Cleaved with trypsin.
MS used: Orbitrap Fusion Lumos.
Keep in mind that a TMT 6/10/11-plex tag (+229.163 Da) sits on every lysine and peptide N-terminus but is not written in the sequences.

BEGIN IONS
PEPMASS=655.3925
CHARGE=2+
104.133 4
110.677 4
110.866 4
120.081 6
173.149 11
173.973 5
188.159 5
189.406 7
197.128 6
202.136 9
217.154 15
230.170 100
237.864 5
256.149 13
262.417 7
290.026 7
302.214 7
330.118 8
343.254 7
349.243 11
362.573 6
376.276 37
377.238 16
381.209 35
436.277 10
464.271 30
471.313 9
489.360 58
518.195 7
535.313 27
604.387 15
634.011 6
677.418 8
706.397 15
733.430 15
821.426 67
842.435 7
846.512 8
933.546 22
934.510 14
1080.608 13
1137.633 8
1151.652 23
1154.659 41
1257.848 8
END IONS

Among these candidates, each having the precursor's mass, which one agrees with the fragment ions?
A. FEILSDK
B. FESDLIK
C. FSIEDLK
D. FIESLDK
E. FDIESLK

Option: C; peptide: FSIEDLK.

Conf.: 99%
Assignments: {"y1 +K": 376.276, "y2 +L": 489.360, "y3 +D": 604.387, "y4 +E": 733.430, "y5 +I": 846.512, "y6 +S": 933.546, "b1 +F": 377.238, "b2 +S": 464.271, "b4 +IE": 706.397, "b5 +D": 821.426, "b6 +L": 934.510, "a1": 349.243, "a2": 436.277, "immonium F": 120.081, "cleaved tag": 230.170}